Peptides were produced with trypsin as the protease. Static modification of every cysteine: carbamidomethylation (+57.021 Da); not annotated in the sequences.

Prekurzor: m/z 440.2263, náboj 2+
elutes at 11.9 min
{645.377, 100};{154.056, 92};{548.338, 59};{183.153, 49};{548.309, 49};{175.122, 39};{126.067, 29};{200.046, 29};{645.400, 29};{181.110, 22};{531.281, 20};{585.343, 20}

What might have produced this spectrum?
SM[+15.9949]PPIYR (prob. 0.98)

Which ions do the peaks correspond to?
175.12 -> y1 | 548.31 -> y4 | 645.38 -> y5

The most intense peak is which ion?
Peak at m/z 645.377, assigned y5: the last 5 residues (PPIYR), charge 1+.